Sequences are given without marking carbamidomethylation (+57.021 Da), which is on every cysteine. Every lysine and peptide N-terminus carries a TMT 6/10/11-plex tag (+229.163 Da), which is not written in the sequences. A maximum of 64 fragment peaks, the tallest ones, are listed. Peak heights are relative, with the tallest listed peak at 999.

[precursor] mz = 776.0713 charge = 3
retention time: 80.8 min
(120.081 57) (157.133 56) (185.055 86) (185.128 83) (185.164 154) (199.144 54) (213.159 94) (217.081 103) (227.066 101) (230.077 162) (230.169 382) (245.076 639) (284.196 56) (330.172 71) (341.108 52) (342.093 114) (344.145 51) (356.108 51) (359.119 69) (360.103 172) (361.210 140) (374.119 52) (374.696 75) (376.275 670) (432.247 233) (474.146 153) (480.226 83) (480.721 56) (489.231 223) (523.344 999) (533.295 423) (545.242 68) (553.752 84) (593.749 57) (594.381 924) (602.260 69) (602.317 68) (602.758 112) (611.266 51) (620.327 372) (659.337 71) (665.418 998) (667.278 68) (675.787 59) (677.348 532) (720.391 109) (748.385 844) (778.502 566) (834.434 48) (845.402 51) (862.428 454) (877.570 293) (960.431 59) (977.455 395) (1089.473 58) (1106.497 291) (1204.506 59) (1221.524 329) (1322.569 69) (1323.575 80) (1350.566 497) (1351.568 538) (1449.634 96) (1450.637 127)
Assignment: MATSGANDEDEVVIAAFK
Match probability: 99%
Modified residues: only the fixed ones | Molecular formula: C95[13C]8H166N22[15N]2O34S | Mass error: -0.3 ppm | Explained intensity: 92% | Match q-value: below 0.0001 | Order not shown by the fragments: none
Identified fragments: imm. F = 120.081, internal-IA-CO = 157.133, internal-IA = 185.128, internal-VI-CO = 185.164, internal-VV = 199.144, internal-VI = 213.159, internal-DE-CO = 217.081, internal-DE-H2O = 227.066, internal-ND = 230.077, intact tag = 230.169, internal-DE = 245.076, internal-VIA = 284.196, internal-NDE-H2O = 341.108, internal-DED-H2O = 342.093, internal-DEV = 344.145, internal-EDE-H2O = 356.108, internal-NDE = 359.119, internal-DED = 360.103, b1 = 361.210, internal-EDE = 374.119, y1 = 376.275, b2 = 432.247, internal-NDED = 474.146, y2 = 523.344, b3 = 533.295, y3 = 594.381, b4-H2O = 602.317, b4 = 620.327, b5-H2O = 659.337, y4 = 665.418, b5 = 677.348, a6 = 720.391, b6 = 748.385, y5 = 778.502, a7 = 834.434, b7-NH3 = 845.402, b7 = 862.428, y6 = 877.570, b8-NH3 = 960.431, b8 = 977.455, b9-NH3 = 1089.473, b9 = 1106.497, b10-NH3 = 1204.506, b10 = 1221.524, a11 = 1322.569, a11 isotope = 1323.575, b11 = 1350.566, b11 isotope = 1351.568, b12 = 1449.634, b12 isotope = 1450.637

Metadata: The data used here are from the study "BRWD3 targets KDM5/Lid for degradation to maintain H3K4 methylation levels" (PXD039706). In terms of species, the sample is from Drosophila melanogaster. The sample: material: embryos; time: 18-24 h after egg laying; extract: anti-HA immunoprecipitation; mixed conditions: BRWD3-HA IP and Oregon-R control IP, 3 replicates each. Enzymatic digestion was performed using trypsin. Tandem mass spectra were obtained on Orbitrap Fusion by means of HCD fragmentation.